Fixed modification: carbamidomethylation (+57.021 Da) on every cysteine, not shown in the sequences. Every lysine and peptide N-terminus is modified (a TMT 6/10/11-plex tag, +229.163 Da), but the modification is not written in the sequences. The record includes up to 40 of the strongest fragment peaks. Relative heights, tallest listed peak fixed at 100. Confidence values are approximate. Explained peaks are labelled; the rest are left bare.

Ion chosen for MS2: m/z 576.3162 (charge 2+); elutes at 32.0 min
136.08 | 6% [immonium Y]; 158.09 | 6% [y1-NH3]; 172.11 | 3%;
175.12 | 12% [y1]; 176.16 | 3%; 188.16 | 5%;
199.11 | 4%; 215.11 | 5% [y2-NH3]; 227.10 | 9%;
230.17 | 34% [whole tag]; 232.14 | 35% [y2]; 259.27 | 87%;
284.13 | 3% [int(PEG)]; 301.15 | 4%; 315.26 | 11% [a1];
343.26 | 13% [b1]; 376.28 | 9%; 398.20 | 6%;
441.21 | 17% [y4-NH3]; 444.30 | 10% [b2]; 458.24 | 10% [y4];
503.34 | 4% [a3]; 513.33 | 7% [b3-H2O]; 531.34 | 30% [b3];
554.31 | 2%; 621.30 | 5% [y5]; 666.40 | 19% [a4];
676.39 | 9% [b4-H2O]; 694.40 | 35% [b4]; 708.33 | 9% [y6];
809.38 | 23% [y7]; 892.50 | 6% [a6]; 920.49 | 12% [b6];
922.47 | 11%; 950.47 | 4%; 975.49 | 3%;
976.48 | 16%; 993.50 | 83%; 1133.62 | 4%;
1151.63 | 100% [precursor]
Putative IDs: {"LTSYPEGR": "99%"}
Modified residues: only the fixed ones
Calculated monoisotopic mass: 1150.6185 Da
Intensity explained: 62%
Cleavages seen: 6 of 7
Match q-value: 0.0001
Source protein: Ribonuclease R (rnr, O32231)
Location: 184-191
Organism: Bacillus subtilis

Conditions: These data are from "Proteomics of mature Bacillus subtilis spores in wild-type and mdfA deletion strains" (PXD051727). The sample was prepared from Bacillus subtilis PY79. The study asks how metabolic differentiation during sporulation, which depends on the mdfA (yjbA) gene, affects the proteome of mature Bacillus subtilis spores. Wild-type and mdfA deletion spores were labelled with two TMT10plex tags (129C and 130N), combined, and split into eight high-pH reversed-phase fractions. Sample conditions: strain: PY79; material: mature spores; extract: high pH reversed-phase peptide fraction; fraction: 3. Peptides were generated by digestion with trypsin. Source instrument: Orbitrap Fusion.